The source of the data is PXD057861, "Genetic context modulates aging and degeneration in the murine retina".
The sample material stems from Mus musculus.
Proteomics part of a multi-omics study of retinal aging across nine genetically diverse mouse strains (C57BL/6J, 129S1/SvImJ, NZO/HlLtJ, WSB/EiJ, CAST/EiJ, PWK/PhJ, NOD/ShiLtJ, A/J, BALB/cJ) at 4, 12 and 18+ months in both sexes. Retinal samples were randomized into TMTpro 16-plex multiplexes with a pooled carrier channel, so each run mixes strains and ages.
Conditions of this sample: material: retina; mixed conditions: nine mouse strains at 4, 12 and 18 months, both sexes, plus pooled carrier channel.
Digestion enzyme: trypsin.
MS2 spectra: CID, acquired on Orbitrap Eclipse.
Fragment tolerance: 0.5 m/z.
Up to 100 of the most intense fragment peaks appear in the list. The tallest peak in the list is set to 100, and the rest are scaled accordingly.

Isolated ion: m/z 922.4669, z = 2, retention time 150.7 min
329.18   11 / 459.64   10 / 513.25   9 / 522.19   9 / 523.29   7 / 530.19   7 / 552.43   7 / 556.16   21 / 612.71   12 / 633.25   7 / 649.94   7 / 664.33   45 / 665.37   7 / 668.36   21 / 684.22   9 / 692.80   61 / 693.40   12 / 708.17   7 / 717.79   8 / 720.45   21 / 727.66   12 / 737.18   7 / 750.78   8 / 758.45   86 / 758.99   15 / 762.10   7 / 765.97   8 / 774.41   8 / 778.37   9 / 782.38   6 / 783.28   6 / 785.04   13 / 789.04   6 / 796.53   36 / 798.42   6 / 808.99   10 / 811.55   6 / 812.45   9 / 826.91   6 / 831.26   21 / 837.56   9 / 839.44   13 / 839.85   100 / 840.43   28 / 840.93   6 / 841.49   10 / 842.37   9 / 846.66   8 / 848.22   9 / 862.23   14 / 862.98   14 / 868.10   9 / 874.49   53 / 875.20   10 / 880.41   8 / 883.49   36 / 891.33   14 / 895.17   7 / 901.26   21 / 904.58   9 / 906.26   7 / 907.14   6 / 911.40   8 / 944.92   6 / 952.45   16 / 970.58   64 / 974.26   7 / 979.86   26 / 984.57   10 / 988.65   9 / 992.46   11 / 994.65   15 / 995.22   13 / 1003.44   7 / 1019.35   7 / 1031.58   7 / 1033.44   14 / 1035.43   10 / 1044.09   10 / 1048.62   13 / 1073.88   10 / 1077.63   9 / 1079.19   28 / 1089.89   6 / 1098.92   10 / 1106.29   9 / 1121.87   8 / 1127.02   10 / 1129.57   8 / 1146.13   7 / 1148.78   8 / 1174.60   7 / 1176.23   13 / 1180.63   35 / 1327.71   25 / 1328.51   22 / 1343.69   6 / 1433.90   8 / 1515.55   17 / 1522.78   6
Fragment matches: 329.18 -> y2, 664.33 -> y5, 874.49 -> y7, 1048.62 -> y9, 668.36 -> b3, 796.53 -> b4, 883.49 -> b5, 970.58 -> b6, 1180.63 -> b8, 1327.71 -> b9, 778.37 -> b4-H2O, 952.45 -> b6-H2O, 665.37 -> y5 iso1, 1328.51 -> b9 iso1
Likeliest peptide: (+304.21)-SIYQSSPLFGMYF (0.99)
Modified residues: a TMTpro tag on the N-terminus; Molecular formula: C82[13C]7H127N15[15N]2O23S; Theoretical neutral mass: 1842.9187 Da; Precursor mass error: +0.3 ppm; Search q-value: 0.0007; Source protein: Mitochondrial amidoxime reducing component 2 (Mtarc2, Q922Q1); Position in protein: 307-319; Cleavage: one end was not made by the enzyme; Order not shown by the fragments: S1-Y3, P7-L8, G10-M11, Y12-F13